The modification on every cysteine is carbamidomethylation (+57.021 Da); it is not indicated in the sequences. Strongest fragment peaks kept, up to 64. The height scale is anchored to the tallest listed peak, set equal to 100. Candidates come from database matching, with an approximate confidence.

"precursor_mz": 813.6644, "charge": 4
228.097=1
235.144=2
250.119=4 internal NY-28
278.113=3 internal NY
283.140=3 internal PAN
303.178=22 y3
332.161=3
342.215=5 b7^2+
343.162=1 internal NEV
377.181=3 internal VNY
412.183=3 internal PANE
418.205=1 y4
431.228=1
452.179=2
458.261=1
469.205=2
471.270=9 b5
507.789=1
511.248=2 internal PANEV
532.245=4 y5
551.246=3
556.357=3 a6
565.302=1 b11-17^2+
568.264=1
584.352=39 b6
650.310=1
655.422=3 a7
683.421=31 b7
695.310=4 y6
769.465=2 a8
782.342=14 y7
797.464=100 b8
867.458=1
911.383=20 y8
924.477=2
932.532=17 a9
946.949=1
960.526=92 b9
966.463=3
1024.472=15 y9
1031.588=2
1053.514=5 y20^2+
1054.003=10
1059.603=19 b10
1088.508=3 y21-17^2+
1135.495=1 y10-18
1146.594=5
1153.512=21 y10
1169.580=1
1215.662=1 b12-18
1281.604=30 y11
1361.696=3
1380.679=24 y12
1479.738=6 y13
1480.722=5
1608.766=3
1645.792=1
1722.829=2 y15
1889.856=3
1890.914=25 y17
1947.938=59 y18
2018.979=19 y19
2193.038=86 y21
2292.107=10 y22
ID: RGASVIVNYVSSAGPANEVVKEIESYNN[Deamidated]GAR (98%)
Mods: deamidation on N28
Formula: C139H223N41O49
Calculated mass: 3250.6218 Da
Explained intensity: 92%
Precursor neutral mass: 3250.628 Da

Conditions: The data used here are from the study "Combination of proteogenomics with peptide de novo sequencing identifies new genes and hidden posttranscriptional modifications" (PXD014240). The specimen is from Sordaria macrospora. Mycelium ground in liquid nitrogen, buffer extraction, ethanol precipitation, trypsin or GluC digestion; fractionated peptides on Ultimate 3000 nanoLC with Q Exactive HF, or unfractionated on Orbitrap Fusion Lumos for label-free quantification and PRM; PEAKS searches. Sample conditions: strain: R19027 (wild type); genotype: wild type; genome: PRJNA391581; material: mycelium; time: 7 days; medium: BMM liquid medium; method: trypsin digestion, pH 8. Proteins were cut into peptides with trypsin.